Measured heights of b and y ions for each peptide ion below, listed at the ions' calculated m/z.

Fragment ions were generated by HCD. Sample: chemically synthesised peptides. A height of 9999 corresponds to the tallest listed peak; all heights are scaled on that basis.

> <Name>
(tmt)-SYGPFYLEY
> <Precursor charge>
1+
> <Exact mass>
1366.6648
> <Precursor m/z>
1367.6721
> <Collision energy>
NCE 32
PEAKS
317.202 3798 "b1"
480.266 5000 "b2"
537.287 6298 "b3"
587.271 100 "y4"
634.340 1000 "b4"
781.408 8197 "b5"
831.392 400 "y6"
888.414 200 "y7"
944.472 9999 "b6"
1051.477 200 "y8"
1057.556 5000 "b7"
1186.598 4199 "b8"

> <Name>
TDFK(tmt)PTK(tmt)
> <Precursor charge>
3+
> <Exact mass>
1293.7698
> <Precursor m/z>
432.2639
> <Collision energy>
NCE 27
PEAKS
217.082 3100 "b2"
287.692 4599 "y3²⁺"
361.208 1999 "b4²⁺"
364.150 800 "b3"
376.276 1700 "y1"
409.734 200 "b5²⁺"
466.321 2600 "y4²⁺"
477.323 1500 "y2"
539.855 2300 "y5²⁺"
574.376 9999 "y3"
597.368 500 "y6²⁺"
721.408 1600 "b4"

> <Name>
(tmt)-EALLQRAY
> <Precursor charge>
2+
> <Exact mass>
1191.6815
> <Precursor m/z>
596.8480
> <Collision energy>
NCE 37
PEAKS
182.081 1400 "y1"
253.118 900 "y2"
359.213 2600 "b1"
409.219 600 "y3"
430.250 3601 "b2"
470.793 4499 "b6²⁺"
506.311 800 "b7²⁺"
537.278 800 "y4"
543.334 9999 "b3"
650.362 1200 "y5"
656.418 7299 "b4"
763.446 1300 "y6"
784.477 2700 "b5"
834.483 4899 "y7"

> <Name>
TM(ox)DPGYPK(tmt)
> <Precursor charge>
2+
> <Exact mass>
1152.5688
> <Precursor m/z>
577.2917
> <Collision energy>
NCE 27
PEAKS
249.090 2300 "b2"
364.117 4499 "b3"
376.276 500 "y1"
395.737 1800 "y5²⁺"
453.250 800 "y6²⁺"
473.328 9999 "y2"
518.192 400 "b5"
526.768 500 "y7²⁺"
636.392 600 "y3"
681.255 3798 "b6"
693.413 800 "y4"
790.466 5698 "y5"
905.493 2700 "y6"

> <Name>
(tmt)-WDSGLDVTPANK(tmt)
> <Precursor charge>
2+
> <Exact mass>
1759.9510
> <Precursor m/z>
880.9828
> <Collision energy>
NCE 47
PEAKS
376.276 4499 "y1"
416.250 4099 "b1"
490.319 2600 "y2"
531.276 9999 "b2"
561.356 1100 "y3"
572.332 100 "y9²⁺"
618.308 2199 "b3"
658.409 3899 "y4"
675.330 3401 "b4"
759.456 500 "y5"
788.414 1100 "b5"
858.525 200 "y6"
903.441 7597 "b6"
1002.509 400 "b7"
1103.557 100 "b8"